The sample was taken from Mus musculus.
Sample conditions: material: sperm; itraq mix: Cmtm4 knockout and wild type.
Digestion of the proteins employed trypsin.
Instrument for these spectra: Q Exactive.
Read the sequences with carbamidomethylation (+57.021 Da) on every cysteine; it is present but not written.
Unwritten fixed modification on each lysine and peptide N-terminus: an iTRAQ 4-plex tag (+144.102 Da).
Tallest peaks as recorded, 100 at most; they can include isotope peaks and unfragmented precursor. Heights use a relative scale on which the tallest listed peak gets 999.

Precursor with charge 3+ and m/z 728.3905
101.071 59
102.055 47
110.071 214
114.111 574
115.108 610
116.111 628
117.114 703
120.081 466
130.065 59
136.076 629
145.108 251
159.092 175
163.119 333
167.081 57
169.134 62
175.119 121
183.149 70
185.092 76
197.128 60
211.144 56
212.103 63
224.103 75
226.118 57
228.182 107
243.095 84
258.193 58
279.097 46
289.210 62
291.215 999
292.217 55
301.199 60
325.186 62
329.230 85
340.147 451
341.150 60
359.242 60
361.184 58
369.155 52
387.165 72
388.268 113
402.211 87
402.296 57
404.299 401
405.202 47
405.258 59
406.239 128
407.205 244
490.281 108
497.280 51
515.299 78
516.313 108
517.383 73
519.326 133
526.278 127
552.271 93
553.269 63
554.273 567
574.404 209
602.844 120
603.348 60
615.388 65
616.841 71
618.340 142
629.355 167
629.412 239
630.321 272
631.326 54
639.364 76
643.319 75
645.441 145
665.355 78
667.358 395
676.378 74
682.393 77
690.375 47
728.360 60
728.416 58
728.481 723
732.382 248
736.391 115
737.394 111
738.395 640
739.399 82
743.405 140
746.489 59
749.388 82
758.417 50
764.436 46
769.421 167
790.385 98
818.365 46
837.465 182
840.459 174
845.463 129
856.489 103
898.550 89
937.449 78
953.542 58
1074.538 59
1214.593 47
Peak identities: Q immonium = 101.071, reporter = 114.111, reporter = 115.108, reporter = 116.111, reporter = 117.114, Y immonium = 136.076, tag ion = 145.108, b1 = 258.193, y1 = 291.215, y1 M+1 = 292.217, b2 = 359.242, y2 = 406.239, b3 = 490.281, y3 = 519.326, b4 = 618.340, y4 = 682.393, b5 = 732.382, y5 = 769.421, y6 = 840.459, b6 = 845.463, y7 = 953.542, b8 = 1074.538
Shortlist:
  ITMQNLNDRLASYLDK (45%)
  LTMQNLNDRLASYLDK (45%)
These differ only by I and L, which have the same mass.
Observed mass: 2182.150 Da